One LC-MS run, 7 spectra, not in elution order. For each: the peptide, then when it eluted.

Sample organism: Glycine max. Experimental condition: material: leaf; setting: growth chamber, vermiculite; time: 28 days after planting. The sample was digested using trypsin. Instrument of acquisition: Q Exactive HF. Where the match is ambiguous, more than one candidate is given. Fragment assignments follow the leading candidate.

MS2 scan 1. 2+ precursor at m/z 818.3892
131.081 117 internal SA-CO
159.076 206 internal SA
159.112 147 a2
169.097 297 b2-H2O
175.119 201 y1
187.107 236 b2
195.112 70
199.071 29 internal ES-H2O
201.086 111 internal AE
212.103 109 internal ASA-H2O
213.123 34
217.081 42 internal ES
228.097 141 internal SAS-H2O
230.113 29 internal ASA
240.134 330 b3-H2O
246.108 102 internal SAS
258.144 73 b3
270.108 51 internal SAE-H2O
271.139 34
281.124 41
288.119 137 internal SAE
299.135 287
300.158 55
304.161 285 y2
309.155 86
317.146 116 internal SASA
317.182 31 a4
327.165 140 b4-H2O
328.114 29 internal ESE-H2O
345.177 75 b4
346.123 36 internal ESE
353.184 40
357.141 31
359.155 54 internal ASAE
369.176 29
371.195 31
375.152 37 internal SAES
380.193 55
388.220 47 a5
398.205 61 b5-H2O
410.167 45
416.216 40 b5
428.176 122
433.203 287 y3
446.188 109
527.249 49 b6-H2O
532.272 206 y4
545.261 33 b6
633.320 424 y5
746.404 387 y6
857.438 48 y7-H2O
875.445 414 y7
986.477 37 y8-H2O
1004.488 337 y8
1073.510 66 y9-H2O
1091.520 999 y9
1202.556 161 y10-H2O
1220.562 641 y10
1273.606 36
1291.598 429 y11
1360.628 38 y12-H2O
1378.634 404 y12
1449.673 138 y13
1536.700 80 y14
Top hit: VSASAESEELTVEER
Certainty: 99%
tR = 67.8 min

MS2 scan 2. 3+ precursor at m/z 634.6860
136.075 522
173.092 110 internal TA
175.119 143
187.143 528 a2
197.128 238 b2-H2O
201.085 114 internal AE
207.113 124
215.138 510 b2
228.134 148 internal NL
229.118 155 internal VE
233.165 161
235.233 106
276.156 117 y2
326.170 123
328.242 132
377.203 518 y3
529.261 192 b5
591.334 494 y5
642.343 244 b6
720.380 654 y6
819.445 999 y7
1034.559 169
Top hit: ITAENLLNTLVETLTEK
Certainty: 99%
tR = 158.9 min

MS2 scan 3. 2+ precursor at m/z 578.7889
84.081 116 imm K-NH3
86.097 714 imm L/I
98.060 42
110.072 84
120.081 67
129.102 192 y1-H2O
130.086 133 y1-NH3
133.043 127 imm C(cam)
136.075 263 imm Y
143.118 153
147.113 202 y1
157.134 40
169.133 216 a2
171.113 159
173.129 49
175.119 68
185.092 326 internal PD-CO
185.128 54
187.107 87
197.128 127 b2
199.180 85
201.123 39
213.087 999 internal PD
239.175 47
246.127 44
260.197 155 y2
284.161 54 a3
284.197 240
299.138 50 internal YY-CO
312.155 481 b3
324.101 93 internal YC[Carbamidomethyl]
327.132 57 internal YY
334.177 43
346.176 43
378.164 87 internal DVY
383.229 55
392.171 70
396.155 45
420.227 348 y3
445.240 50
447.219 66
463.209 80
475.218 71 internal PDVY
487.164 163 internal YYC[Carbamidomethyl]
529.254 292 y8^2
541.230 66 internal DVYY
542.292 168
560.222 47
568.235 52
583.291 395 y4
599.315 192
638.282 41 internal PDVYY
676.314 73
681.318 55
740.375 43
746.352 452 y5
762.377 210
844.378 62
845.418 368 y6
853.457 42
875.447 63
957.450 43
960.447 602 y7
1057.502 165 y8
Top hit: VPDVYYC[Carbamidomethyl]LK
Certainty: 99%
tR = 83.4 min

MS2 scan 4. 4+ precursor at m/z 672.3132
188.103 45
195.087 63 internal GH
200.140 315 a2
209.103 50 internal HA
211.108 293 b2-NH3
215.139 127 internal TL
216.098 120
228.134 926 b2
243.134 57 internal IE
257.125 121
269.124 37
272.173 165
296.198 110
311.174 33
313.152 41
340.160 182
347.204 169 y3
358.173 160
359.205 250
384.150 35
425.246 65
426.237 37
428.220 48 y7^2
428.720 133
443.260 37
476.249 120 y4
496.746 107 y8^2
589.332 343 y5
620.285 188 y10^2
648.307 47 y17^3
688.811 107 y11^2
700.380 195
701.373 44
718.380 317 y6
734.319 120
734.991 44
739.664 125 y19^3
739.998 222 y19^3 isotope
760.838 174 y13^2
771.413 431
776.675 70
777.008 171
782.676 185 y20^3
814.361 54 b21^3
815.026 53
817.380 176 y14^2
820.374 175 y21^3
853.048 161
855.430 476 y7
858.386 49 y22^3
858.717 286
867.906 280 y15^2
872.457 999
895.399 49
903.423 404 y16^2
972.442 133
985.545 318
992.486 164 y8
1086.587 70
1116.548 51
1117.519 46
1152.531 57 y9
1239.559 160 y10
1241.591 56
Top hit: LNIEC[Carbamidomethyl]NHATLSGHSC[Carbamidomethyl]HHELETAR
Certainty: 99%
tR = 59.3 min

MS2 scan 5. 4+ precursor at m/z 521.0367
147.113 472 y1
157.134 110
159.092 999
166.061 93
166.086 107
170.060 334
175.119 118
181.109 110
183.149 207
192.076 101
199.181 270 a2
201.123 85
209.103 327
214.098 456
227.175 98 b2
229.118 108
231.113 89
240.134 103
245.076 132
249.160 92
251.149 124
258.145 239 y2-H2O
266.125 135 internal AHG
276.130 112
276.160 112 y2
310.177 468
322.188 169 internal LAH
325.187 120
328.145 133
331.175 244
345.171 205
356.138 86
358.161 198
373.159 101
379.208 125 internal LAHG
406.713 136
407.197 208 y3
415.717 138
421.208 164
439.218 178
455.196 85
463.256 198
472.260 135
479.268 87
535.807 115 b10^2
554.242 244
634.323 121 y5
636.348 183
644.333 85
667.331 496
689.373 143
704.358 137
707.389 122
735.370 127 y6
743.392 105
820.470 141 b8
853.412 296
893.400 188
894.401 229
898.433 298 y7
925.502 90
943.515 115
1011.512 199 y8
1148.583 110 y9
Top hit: ILAHGINTLHLYTLNMEK
Certainty: 99%
tR = 101.8 min

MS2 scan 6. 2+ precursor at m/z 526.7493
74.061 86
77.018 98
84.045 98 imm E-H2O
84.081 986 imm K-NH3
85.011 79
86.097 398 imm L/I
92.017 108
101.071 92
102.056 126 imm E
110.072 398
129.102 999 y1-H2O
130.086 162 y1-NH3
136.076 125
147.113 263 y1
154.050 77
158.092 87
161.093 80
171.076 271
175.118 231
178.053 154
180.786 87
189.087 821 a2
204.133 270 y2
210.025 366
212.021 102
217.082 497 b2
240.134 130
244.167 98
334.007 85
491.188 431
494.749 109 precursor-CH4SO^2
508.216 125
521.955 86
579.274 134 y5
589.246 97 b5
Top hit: SEEKDLM[Oxidation]GK
Certainty: 99%
tR = 31.5 min

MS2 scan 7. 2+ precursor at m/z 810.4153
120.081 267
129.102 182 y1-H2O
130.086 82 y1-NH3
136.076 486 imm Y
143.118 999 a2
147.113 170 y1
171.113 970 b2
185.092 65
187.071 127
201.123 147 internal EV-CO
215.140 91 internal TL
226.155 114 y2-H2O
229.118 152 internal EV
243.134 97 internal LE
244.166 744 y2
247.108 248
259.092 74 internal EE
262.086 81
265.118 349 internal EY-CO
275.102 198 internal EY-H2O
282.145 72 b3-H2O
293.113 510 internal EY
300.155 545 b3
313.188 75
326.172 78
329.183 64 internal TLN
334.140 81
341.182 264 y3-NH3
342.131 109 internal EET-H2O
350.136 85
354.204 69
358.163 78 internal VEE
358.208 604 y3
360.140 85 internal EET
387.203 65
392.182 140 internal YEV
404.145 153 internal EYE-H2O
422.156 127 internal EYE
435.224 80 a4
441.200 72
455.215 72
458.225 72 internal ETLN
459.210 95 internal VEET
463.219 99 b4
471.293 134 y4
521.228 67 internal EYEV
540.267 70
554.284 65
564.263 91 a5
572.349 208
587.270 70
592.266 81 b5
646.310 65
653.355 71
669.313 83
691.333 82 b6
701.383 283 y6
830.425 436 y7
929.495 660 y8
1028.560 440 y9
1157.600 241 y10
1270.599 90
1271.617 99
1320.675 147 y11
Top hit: GLEYEVVEETLNPK
Certainty: 99%
tR = 105.5 min